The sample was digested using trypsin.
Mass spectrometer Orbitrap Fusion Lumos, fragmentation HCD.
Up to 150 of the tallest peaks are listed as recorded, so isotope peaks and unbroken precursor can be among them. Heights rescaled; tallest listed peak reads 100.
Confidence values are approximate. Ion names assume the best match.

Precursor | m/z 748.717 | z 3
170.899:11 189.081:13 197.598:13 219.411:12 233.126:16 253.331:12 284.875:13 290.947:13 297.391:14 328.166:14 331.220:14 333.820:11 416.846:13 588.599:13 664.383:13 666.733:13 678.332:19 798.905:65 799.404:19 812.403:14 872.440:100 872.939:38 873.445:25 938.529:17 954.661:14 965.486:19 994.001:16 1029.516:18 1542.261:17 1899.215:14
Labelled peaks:
331.22,y2 +RR
678.33,y12^2
798.91,y15^2 +GAL
872.44,y16^2 +F
965.49,y18^2 +SV
994.00,y19^2 +G
1029.52,y20^2 +A
799.40,y15^2 isotope
872.94,y16^2 isotope
873.45,y16^2 2nd isotope
Candidate: VSAGSVFGALPLNVGDQADDRR (confidence 0.90)
Molecular formula: C95H154N30O33; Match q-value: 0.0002; Neutral mass: 2243.129 Da; Residues whose order the peaks leave open: V1-S2, S5-V6, G8-L10, P11-D20